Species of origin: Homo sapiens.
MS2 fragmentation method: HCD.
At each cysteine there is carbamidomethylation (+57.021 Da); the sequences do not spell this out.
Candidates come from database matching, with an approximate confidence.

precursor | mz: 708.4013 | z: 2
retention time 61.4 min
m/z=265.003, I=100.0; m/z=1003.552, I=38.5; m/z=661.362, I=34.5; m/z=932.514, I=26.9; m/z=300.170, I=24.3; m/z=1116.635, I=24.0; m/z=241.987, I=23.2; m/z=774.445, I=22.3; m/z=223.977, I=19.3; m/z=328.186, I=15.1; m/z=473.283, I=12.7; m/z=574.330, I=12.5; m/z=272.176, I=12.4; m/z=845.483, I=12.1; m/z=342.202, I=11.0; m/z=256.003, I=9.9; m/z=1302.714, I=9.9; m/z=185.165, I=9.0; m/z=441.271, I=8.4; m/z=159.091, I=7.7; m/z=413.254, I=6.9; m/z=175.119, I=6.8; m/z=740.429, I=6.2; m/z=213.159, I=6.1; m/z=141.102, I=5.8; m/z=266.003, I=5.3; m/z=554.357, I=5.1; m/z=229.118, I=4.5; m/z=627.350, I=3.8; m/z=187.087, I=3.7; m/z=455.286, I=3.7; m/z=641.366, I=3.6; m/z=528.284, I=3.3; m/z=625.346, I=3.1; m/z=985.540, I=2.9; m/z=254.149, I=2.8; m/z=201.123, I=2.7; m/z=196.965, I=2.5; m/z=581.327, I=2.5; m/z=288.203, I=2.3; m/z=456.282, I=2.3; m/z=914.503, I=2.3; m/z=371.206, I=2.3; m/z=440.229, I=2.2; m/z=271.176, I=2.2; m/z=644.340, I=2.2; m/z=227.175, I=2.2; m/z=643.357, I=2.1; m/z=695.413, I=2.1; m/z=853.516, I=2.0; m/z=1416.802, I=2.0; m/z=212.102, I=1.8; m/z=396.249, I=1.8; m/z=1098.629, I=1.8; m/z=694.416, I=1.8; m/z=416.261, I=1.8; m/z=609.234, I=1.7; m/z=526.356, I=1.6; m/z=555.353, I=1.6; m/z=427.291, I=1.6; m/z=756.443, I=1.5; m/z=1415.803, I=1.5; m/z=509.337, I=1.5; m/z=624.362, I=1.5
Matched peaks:
| m/z | ion |
|---|---|
| 159.091 | Imm-W |
| 175.119 | y1 |
| 201.123 | internal-LS |
| 271.176 | y2-NH3 |
| 272.176 | a2 |
| 288.203 | y2 |
| 300.170 | b2 |
| 371.206 | internal-WIA |
| 413.254 | b3 |
| 416.261 | y3 |
| 473.283 | y4 |
| 574.330 | y5 |
| 643.357 | y6-H2O |
| 644.340 | y6-NH3 |
| 661.362 | y6 |
| 756.443 | y7-H2O |
| 774.445 | y7 |
| 845.483 | y8 |
| 914.503 | y9-H2O |
| 932.514 | y9 |
| 985.540 | y10-H2O |
| 1003.552 | y10 |
| 1098.629 | y11-H2O |
| 1116.635 | y11 |
| 1302.714 | y12 |
| 1415.803 | precursor |
| 1416.802 | precursor isotope |
Call: LWIASALSTGQIR
Confidence: near certain, 99%
Mods: none
Molecular formula: C64H106N18O18
Calculated monoisotopic mass: 1414.7932 Da
Error: -3.7 ppm
Intensity explained: 50%
Source protein: CMP-N-acetylneuraminate-beta-galactosamide-alpha-2,3-sialyltransferase 2 (ST3GAL2, Q16842)
Location: 225-237
Observed mass: 1414.788 Da
Stretches of unproven order: none